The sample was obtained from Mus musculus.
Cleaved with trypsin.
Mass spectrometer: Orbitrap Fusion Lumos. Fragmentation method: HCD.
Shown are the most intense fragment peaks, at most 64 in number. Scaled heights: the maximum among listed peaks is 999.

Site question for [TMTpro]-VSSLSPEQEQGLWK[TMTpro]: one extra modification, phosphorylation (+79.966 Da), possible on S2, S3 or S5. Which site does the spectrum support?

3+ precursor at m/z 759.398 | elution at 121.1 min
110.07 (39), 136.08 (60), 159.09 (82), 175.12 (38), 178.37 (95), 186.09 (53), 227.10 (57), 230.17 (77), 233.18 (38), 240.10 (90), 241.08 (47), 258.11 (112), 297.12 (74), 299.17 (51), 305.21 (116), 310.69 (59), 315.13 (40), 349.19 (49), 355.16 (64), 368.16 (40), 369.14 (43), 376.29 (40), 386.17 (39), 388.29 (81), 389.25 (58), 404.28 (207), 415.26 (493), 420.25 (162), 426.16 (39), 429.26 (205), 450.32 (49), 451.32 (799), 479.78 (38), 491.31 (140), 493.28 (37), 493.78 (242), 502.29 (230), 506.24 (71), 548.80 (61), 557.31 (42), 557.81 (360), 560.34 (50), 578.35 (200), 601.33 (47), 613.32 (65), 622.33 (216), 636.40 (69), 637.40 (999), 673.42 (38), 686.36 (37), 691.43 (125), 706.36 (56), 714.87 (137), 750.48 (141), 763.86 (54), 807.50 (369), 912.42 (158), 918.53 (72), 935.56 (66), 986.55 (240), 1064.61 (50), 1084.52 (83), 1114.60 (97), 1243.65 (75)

b3 at 578.35 and b4 at 691.43 can be explained by S5 but not by S3. Judged by b2 at 491.31, b3 at 578.35 and b4 at 691.43, the fit is to S5 and not to S2. Position of the modification: S5. Written out: [TMTpro]-VSSLS[Phospho]PEQEQGLWK[TMTpro].

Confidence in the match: 99%
Peak labels:
| m/z | ion |
|---|---|
| 159.09 | immonium W |
| 186.09 | internal QG |
| 227.10 | internal PE |
| 240.10 | internal EQ-H2O |
| 258.11 | internal EQ |
| 297.12 | internal EQG-H2O |
| 299.17 | internal QGL |
| 305.21 | cleaved tag |
| 310.69 | y2-NH3++ |
| 315.13 | internal EQG |
| 355.16 | internal PEQ |
| 368.16 | internal QEQ-H2O |
| 376.29 | a1 |
| 386.17 | internal QEQ |
| 404.28 | b1 |
| 451.32 | y1 |
| 491.31 | b2 |
| 560.34 | b3-H2O |
| 578.35 | b3 |
| 637.40 | y2 |
| 673.42 | b4-H2O |
| 691.43 | b4 |
| 750.48 | y3 |
| 807.50 | y4 |
| 918.53 | y5-NH3 |
| 935.56 | y5 |
| 986.55 | b7-H3PO4 |
| 1064.61 | y6 |
| 1084.52 | b7 |
| 1114.60 | b8-H3PO4 |
| 1243.65 | b9-H3PO4 |